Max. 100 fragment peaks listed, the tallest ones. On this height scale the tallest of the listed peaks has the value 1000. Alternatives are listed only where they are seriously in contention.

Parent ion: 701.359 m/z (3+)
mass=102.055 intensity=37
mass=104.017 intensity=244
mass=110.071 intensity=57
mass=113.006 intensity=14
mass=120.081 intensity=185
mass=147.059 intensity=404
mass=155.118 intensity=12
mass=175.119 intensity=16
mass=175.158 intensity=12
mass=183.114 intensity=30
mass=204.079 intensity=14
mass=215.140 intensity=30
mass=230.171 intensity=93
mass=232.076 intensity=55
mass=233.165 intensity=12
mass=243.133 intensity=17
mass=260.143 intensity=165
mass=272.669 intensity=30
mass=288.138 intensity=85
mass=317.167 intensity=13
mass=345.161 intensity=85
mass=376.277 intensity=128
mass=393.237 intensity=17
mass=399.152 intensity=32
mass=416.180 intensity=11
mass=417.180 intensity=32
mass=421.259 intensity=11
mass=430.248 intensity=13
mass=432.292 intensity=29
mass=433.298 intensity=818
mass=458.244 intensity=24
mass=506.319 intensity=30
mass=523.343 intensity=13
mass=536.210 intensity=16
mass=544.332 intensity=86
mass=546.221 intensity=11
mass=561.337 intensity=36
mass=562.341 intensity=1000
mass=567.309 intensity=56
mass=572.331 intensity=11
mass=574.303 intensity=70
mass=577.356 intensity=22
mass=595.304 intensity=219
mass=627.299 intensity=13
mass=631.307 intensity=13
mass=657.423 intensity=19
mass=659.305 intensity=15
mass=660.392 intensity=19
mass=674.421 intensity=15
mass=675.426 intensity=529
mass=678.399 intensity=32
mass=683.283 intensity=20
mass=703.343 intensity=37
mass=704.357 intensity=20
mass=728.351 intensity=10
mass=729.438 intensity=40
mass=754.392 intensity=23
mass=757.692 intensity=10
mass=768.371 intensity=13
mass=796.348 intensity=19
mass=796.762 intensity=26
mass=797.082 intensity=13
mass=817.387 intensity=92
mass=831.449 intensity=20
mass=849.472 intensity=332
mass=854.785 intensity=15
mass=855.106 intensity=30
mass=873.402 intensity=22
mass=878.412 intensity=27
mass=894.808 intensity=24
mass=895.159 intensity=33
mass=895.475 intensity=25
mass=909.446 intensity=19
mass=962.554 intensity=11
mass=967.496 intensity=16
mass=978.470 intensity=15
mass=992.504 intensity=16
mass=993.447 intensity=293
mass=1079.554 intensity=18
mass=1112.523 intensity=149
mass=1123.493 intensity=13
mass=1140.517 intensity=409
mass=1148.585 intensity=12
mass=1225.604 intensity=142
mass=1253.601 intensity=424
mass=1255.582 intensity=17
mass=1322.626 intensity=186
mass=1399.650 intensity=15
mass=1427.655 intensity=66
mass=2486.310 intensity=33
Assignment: C[Propionamide]GILHPGEDFLC[Propionamide]LEGK[TMT6plex] (leaning); C[Propionamide]GIIHPGEDFLC[Propionamide]LEGK[TMT6plex] (doubtful)
Peak labels, taking the likeliest candidate:
m/z 562.34: y3
m/z 433.30: y2
m/z 675.43: y4
m/z 1253.60: b11
m/z 1140.52: b10
m/z 147.06: a1
m/z 849.47: y5
m/z 993.45: b9
m/z 595.30: b5
m/z 120.08: imm(F)
m/z 260.14: int LC[Propionamide]-28
m/z 1112.52: a10
m/z 1225.60: a11
m/z 376.28: y1
m/z 230.17: intact tag
m/z 544.33: y3-18
m/z 288.14: int LC[Propionamide]
m/z 345.16: b3
m/z 1427.66: b12
m/z 110.07: imm(H)
m/z 567.31: a5
m/z 232.08: b2
m/z 102.06: imm(E)
m/z 399.15: int PGED
m/z 417.18: int C[Propionamide]LE
m/z 215.14: int LE-28
m/z 272.67: y3-18^2+
m/z 458.24: b4
m/z 754.39: y11^2+
m/z 243.13: int LE
m/z 659.31: int PGEDFL
m/z 1399.65: a12
m/z 204.08: a2
m/z 430.25: a4
m/z 627.30: b11^2+
m/z 317.17: a3
m/z 546.22: int PGEDF
m/z 421.26: int GILH
m/z 962.55: y6

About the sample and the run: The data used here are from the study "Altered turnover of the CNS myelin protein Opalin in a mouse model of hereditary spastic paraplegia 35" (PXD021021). Sample origin: Mus musculus. Myelin purified from brain by sucrose gradient; acetone precipitation, DTT reduction, acrylamide alkylation, trypsin digestion, TMTsixplex labelling, OFFGEL fractionation (12 fractions), StageTip desalting; Easy-nLC C18 60 min gradient, Orbitrap Velos HCD top10. Sample details: material: brain myelin; mixed conditions: wild type and FA2H knockout at 6, 13 and 17 months. Digested with trypsin. Measured on LTQ Orbitrap Velos. Peaks come from MaxQuant's processed lists, in which most multiply charged fragments are given as 1+.